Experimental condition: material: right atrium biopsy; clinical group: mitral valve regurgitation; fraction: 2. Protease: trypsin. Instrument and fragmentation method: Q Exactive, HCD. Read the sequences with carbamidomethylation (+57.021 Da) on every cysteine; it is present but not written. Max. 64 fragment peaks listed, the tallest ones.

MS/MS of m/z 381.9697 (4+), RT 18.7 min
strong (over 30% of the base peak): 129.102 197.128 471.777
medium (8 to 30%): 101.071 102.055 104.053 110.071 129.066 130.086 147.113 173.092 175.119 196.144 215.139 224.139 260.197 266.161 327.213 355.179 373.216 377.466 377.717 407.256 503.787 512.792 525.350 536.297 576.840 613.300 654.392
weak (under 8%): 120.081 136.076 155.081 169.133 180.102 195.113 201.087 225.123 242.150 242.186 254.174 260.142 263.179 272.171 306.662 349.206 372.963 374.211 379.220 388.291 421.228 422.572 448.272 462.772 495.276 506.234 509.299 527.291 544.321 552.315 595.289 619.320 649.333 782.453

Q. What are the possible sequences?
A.
1) QIMKEIQEHKIK [almost certain]

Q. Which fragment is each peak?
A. y1 (147.113); y2 (260.197); y3 (388.291); y4 (525.350); y4^2+ (263.179); y5 (654.392); y6 (782.453); y7^2+ (448.272); y8^2+ (512.792); y9^2+ (576.840); b2 (242.150); y1-H2O (129.102); y1-NH3 (130.086); y2-H2O (242.186); y8-H2O^2+ (503.787); b2-H2O (224.139); b2-NH3 (225.123); b3-H2O (355.179); b5-NH3 (613.300); b5-H2O^2+ (306.662); a1 (101.071); precursor-H2O^4+ (377.466); precursor-NH3^4+ (377.717); imm E (102.055); imm M (104.053); imm H (110.071)

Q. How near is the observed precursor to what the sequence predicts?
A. Compared with the calculated m/z (381.9696), the error amounts to +0.2 ppm.